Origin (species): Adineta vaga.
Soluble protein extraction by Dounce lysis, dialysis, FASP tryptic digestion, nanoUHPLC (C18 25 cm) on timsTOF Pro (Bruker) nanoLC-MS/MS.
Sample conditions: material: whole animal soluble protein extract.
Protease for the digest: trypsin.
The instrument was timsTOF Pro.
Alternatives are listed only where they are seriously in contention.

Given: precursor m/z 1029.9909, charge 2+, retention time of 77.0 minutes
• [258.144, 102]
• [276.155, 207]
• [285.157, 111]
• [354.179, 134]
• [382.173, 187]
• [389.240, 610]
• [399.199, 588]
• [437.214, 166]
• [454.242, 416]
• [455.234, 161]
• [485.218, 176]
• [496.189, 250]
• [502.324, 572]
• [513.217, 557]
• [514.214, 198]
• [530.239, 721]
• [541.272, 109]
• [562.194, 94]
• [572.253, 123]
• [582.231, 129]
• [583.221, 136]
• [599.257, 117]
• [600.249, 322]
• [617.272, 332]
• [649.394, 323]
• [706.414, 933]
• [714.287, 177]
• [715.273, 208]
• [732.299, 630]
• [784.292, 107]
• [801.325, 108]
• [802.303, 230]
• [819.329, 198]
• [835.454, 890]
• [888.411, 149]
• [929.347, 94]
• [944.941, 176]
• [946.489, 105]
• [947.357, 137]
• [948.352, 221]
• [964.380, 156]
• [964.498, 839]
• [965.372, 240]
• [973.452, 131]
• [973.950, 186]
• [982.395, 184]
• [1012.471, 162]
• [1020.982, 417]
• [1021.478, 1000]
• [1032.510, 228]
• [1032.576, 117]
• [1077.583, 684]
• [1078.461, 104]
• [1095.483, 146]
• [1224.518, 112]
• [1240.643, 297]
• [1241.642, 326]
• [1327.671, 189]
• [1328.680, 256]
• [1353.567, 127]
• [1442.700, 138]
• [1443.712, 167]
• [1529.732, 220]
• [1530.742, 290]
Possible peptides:
1. LGNNMSDSYLEEGFLLEK (99%)
Modified residues: none | Elemental formula: C90H139N21O32S | Theoretical neutral mass: 2057.9616 Da | Cleavages seen: 16 of 17 | Neutral mass: 2057.967 Da
Peak assignments: 258.144 is y2-18 | 276.155 is y2 | 285.157 is b3 | 382.173 is b4-17 | 389.240 is y3 | 399.199 is b4 | 502.324 is y4 | 513.217 is b5-17 | 530.239 is b5 | 599.257 is b6-18 | 600.249 is b6-17 | 617.272 is b6 | 649.394 is y5 | 706.414 is y6 | 714.287 is b7-18 | 715.273 is b7-17 | 732.299 is b7 | 801.325 is b8-18 | 802.303 is b8-17 | 819.329 is b8 | 835.454 is y7 | 944.941 is y16(2+) | 946.489 is y8-18 | 964.380 is b9-18 | 964.498 is y8 | 965.372 is b9-17 | 973.452 is y17(2+) | 973.950 is y17(2+)+i | 982.395 is b9 | 1020.982 is parent-18(2+) | 1021.478 is parent-17(2+) | 1077.583 is y9 | 1078.461 is b10-17 | 1095.483 is b10 | 1224.518 is b11 | 1240.643 is y10 | 1241.642 is y10+i | 1327.671 is y11 | 1328.680 is y11+i | 1353.567 is b12 | 1442.700 is y12 | 1443.712 is y12+i | 1529.732 is y13 | 1530.742 is y13+i